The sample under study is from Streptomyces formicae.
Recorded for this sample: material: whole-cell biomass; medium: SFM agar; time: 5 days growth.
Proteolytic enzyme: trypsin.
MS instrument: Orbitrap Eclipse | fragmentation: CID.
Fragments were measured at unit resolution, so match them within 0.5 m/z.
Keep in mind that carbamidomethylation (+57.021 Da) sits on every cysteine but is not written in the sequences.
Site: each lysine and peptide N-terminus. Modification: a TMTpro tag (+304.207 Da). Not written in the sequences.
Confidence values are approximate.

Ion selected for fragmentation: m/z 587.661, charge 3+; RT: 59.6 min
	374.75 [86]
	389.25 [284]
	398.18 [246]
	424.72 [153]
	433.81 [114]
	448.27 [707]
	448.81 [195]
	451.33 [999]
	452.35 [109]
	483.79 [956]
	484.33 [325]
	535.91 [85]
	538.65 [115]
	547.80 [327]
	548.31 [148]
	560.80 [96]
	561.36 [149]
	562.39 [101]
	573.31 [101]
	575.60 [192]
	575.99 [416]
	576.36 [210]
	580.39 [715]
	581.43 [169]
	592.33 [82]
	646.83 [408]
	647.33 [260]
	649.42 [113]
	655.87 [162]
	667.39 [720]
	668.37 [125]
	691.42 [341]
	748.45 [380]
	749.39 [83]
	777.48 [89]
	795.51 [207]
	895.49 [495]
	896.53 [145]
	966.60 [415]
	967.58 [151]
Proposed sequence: DATVGFAQSEK (99%)
Mods: only the fixed ones | Formula: C65[13C]14H127N15[15N]4O25 | Bonds covered: 8 of 10 | Taxon: Streptomyces formicae | Measured neutral mass: 1759.961 Da
Annotation:
	374.75 [86] <b5 2+>
	389.25 [284] <?>
	398.18 [246] <?>
	424.72 [153] <?>
	433.81 [114] <y5 2+>
	448.27 [707] <b6 2+>
	448.81 [195] <?>
	451.33 [999] <y1>
	452.35 [109] <y1 M+1>
	483.79 [956] <b7 2+>
	484.33 [325] <?>
	535.91 [85] <y7 2+>
	538.65 [115] <?>
	547.80 [327] <b8 2+>
	548.31 [148] <?>
	560.80 [96] <?>
	561.36 [149] <?>
	562.39 [101] <?>
	573.31 [101] <?>
	575.60 [192] <?>
	575.99 [416] <?>
	576.36 [210] <y8-H2O 2+>
	580.39 [715] <y2>
	581.43 [169] <y2 M+1>
	592.33 [82] <b3>
	646.83 [408] <b10-H2O 2+>
	647.33 [260] <?>
	649.42 [113] <y3-H2O>
	655.87 [162] <b10 2+>
	667.39 [720] <y3>
	668.37 [125] <y3 M+1>
	691.42 [341] <b4>
	748.45 [380] <b5>
	749.39 [83] <b5 M+1>
	777.48 [89] <y4-H2O>
	795.51 [207] <y4>
	895.49 [495] <b6>
	896.53 [145] <b6 M+1>
	966.60 [415] <b7>
	967.58 [151] <b7 M+1>